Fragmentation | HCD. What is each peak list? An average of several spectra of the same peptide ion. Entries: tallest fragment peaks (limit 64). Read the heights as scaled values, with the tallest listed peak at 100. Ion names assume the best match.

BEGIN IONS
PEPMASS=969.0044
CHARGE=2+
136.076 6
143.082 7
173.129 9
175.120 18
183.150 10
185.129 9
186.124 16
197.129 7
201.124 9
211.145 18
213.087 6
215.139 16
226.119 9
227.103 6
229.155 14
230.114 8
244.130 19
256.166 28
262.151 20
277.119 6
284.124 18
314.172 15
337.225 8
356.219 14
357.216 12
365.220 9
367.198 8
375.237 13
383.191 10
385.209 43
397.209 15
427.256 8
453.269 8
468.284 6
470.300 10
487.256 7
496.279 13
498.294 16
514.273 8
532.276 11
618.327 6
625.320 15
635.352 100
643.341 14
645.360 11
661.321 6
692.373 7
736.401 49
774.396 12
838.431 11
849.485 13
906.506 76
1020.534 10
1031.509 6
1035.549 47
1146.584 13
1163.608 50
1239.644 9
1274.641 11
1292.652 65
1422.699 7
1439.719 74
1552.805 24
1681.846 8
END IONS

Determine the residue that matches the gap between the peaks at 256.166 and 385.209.
A difference of 129.043 is observed; it matches glutamate (E), residue mass 129.043.

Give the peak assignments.
mz,ion
175.12,y1
262.15,y2
375.24,y3
635.35,y5
736.40,y6
849.49,y7
906.51,y8
1035.55,y9
1163.61,y10
1292.65,y11
1439.72,y12
1552.81,y13
1681.85,y14
143.08,b2
256.17,b3
385.21,b4
498.29,b5
645.36,b6
1031.51,b9
618.33,y5-17
1146.58,y10-17
1274.64,y11-18
1422.70,y12-17
367.20,b4-18
357.22,a4
470.30,a5
173.13,internal LS-28
185.13,internal AL
197.13,internal LT-18
201.12,internal LS
215.14,internal LT
277.12,internal FE
314.17,internal ALE
356.22,internal LEL
427.26,internal ALEL
136.08,imm. Y

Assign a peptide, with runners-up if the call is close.
#1 AALELFEQEGLTPYLSR - 99%

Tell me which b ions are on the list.
b2, b3, b4, b5, b6 and b9.

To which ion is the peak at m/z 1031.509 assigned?
mz=1031.509; ion=b9; description=the first 9 residues (AALELFEQE), charge 1+

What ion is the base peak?
The signal at m/z 635.352 is annotated y5: the last 5 residues (PYLSR), charge 1+.

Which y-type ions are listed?
y1, y2, y3, y5, y6, y7, y8, y9, y10, y11, y12, y13 and y14.